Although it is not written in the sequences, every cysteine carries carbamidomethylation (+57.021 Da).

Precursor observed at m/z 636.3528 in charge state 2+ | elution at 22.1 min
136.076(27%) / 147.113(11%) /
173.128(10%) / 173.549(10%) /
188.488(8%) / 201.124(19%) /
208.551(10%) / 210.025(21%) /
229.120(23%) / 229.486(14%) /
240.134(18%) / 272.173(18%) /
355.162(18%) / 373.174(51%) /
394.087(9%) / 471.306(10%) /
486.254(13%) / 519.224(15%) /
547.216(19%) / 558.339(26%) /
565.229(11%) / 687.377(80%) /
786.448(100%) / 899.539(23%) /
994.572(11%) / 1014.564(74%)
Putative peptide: GSIDIVESAKPR (99%)
Modifications: none; Formula: C54H94N16O19; Calculated mass: 1270.6881 Da; Error: +2.3 ppm; Matched intensity: 74%; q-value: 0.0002; Observed mass: 1270.691 Da; Stretches of unproven order: G1-I3, A9-K10, P11-R12
Marked peaks: y7 786.45; y6 687.38; y9 1014.56; b4 373.17; y5 558.34; ID internal 229.12; y8 899.54; SI internal 201.12; b4-H2O 355.16; b3-H2O 240.13; y2 272.17; b5 486.25; SI-CO internal 173.13; y4 471.31

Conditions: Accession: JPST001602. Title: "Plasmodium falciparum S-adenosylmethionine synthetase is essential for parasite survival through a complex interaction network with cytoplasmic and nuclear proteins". Sample details: organism: Plasmodium falciparum; strain: NF54; extract: streptavidin pull-down of biotinylated proteins; method: nanoLC-MS/MS Orbitrap Exploris 480 DDA positive mode. The peptides come from proteins digested with trypsin. Fragmentation mode: HCD.